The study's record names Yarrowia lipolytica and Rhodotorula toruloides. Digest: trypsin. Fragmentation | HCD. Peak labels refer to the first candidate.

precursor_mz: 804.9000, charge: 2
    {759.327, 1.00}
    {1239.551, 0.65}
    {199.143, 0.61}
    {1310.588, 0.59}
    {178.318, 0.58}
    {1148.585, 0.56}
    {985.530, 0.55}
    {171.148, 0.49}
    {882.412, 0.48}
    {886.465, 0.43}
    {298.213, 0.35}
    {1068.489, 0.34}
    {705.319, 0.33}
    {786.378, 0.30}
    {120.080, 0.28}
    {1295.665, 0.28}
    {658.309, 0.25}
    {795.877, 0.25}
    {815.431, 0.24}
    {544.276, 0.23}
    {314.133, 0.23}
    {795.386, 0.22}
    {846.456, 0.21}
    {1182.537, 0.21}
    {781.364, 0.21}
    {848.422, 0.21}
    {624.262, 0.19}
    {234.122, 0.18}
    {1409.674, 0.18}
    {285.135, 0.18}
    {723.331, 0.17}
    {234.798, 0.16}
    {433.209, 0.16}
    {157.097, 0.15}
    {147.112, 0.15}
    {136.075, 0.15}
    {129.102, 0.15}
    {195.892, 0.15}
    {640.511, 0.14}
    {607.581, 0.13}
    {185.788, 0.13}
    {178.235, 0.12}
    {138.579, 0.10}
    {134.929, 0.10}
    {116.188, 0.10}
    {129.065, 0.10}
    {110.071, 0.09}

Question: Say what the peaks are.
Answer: 147.11 is y1, 544.28 is y4, 815.43 is y7, 886.47 is y8, 985.53 is y9, 1148.59 is y10, 1295.67 is y11, 314.13 is b3, 624.26 is b5, 723.33 is b6, 129.10 is y1-H2O, 705.32 is b6-H2O, 157.10 is a2, 795.88 is precursor-H2O++, 120.08 is immonium F, 136.08 is immonium Y

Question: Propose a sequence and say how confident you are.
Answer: SPEFYVASAISFYK
Probability correct: 99%

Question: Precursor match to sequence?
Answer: Expected m/z 804.9009; deviation -1.1 ppm.